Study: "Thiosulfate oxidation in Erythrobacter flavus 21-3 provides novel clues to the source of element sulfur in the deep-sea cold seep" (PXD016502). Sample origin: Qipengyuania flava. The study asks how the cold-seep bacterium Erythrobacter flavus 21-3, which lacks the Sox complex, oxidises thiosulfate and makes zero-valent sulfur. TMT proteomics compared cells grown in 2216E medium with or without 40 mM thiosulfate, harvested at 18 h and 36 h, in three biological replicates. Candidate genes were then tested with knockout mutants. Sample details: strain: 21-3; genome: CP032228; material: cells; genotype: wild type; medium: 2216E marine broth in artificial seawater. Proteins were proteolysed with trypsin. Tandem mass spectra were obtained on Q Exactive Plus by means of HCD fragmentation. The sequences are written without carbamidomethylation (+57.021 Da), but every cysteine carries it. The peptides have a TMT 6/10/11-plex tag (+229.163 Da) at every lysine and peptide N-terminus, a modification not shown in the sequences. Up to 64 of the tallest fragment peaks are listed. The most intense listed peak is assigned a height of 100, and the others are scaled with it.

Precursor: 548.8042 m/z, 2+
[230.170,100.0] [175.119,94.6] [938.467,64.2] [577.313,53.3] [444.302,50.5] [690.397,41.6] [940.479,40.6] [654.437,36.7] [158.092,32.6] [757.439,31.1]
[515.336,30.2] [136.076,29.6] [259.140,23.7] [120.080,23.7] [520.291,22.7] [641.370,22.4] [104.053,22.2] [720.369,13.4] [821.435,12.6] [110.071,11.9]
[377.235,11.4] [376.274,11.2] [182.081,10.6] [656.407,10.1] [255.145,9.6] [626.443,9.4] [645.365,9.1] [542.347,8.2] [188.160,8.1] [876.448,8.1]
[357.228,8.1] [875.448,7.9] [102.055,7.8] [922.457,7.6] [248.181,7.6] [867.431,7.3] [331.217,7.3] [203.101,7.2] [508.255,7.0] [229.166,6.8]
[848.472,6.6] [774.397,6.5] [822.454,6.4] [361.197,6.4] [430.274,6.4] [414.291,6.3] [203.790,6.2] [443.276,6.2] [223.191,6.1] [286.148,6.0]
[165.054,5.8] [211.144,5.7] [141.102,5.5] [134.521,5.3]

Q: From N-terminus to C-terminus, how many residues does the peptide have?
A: 7 amino acid residues.

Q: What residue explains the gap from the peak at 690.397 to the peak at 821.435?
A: They sit 131.038 apart, and that matches methionine (M) (residue mass 131.040).

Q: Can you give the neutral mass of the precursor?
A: 1095.594 Da = 2 × (m/z − 1.00728).

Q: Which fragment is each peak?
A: 230.170 [intact tag], 175.119 [y(1)], 577.313 [b(3)], 690.397 [b(4)], 158.092 [y(1)-NH3], 259.140 [y(2)-NH3], 120.080 [immonium F], 520.291 [y(4)], 104.053 [immonium M], 720.369 [y(6)], 821.435 [b(5)], 377.235 [b(1)], 102.055 [immonium E]

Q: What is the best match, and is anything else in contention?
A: FAELMTR (98%)

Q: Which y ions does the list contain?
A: y1, y4 and y6.

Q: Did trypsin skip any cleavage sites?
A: None were missed.

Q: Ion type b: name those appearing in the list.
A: b1, b3, b4 and b5.